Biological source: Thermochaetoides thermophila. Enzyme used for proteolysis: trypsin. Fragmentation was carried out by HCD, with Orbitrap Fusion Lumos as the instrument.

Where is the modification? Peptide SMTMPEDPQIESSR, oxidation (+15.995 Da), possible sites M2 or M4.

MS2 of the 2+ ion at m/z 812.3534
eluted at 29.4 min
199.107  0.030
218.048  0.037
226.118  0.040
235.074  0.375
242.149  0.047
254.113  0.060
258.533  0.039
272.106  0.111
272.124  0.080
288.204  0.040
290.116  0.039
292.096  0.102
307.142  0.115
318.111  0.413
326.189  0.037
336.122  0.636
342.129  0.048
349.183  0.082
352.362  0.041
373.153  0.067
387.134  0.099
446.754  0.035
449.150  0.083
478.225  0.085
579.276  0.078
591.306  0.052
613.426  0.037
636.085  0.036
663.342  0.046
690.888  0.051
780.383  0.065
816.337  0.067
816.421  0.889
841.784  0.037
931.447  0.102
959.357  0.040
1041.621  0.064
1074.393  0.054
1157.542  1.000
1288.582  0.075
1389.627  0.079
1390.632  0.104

The modification sits at M2, so the peptide is SM(ox)TMPEDPQIESSR. The ions b2 at 235.074, b3 at 336.122 and y12 at 1389.627 fit M2 and not M4.

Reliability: almost certain, 99%
Peak labels:
226.118	internal PQ
235.074	b2
242.149	internal QI
272.124	b3-CH4SO
318.111	b3-H2O
336.122	b3
342.129	internal PED
349.183	y3
449.150	b4-H2O
478.225	y4
579.276	y10++
591.306	y5
816.421	y7
931.447	y8
1157.542	y10
1288.582	y11
1389.627	y12
1390.632	y12 iso1